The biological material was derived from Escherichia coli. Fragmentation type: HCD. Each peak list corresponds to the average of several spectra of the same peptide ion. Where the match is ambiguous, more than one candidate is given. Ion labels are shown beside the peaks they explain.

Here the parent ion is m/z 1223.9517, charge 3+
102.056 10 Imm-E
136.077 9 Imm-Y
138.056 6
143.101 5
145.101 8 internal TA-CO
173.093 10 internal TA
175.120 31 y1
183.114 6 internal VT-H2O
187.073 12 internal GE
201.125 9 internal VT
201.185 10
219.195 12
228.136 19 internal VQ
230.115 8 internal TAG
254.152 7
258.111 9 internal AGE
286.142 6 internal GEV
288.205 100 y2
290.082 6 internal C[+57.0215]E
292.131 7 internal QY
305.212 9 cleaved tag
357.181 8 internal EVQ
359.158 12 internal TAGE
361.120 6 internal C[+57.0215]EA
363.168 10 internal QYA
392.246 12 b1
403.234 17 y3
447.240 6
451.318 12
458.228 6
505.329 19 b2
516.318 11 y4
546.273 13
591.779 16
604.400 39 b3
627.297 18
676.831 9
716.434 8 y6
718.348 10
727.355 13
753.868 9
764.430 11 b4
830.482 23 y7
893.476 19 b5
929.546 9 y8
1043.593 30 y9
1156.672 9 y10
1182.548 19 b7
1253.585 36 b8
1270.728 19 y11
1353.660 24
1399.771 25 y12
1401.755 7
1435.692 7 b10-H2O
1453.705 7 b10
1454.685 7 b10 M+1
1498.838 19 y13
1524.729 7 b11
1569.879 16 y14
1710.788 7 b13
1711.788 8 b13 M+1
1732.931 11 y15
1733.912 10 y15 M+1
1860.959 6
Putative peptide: [+304.2054]-SLVC[+57.0215]EC[+57.0215]EAVTAGEVQYAVENLNVNSLLDLR
Estimated probability: 99%
PTMs: an iTRAQ 8-plex tag on the N-terminus, carbamidomethylation on C4 and carbamidomethylation on C6 | Chemical formula: C149[13C]7H257N42[15N]O54S2 | Share of listed intensity explained: 79% | Bonds covered: 24 of 29 | Species: Escherichia coli | Order not shown by the fragments: C6-E7, V9-T10, G12-E13, V14-Q15, S25-L26